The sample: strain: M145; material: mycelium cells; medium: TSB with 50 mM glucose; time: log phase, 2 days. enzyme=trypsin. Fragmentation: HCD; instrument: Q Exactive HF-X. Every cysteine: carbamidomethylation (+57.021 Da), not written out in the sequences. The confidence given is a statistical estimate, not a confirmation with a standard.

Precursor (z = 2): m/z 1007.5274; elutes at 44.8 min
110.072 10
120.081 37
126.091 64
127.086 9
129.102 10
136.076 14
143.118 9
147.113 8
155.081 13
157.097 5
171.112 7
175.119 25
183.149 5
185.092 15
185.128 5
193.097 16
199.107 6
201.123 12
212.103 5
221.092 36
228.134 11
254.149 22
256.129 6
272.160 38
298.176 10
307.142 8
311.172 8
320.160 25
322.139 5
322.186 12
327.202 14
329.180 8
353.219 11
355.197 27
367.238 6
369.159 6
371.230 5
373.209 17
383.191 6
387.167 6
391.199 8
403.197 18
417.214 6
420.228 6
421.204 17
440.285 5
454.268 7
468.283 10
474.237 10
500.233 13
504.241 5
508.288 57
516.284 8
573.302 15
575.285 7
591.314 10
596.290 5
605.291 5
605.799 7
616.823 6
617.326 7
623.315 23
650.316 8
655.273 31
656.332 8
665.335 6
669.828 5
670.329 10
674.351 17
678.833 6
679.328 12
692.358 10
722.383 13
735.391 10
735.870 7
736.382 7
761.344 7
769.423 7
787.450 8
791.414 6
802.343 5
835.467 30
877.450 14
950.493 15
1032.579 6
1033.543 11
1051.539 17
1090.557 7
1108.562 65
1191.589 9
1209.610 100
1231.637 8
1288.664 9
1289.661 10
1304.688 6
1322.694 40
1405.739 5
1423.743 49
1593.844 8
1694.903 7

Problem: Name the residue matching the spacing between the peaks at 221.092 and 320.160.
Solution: Delta = 99.068; match: valine (V) (residue mass 99.068).

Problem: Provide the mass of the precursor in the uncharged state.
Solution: 2013.040 Da, which is the difference m/z − 1.00728 multiplied by 2.

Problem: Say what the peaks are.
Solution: [(175.12, "y1 +R"), (322.19, "y2 +F"), (508.29, "y4 +SV"), (623.32, "y5 +D"), (722.38, "y6 +V"), (835.47, "y7 +L"), (950.49, "y8 +D"), (1051.54, "y9 +T"), (1108.56, "y10 +G"), (1209.61, "y11 +T"), (1322.69, "y12 +I"), (1423.74, "y13 +T"), (1593.84, "y14 +K(ac)"), (1694.90, "y15 +T"), (221.09, "b2 +GY"), (320.16, "b3 +V"), (421.20, "b4 +T"), (591.31, "b5 +K(ac)"), (692.36, "b6 +T"), (1090.56, "y10-H2O"), (1191.59, "y11-H2O"), (1304.69, "y12-H2O"), (1405.74, "y13-H2O"), (403.20, "b4-H2O"), (573.30, "b5-H2O"), (674.35, "b6-H2O"), (193.10, "a2"), (201.12, "VT internal"), (254.15, "TK(ac)-H2O internal"), (272.16, "TK(ac) internal"), (353.22, "VTK(ac)-H2O internal"), (355.20, "TK(ac)T-H2O internal"), (371.23, "VTK(ac) internal"), (373.21, "TK(ac)T internal"), (120.08, "imm. F"), (126.09, "imm. K(ac)-NH3"), (136.08, "imm. Y"), (143.12, "imm. K(ac)")]

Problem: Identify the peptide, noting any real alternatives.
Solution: GYVTK(ac)TITGTDLVDSVFR
Reliability: 99%
Runners-up: none in contention

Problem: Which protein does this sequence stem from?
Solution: Two-component system DNA-binding response regulator (SCO4792, Q9KY72), residues 139 to 156.

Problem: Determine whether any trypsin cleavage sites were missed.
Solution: No missed cleavages.

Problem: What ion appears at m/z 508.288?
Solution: The ion at m/z 508.288 is y4, corresponding to the last 4 residues (SVFR), charge 1+.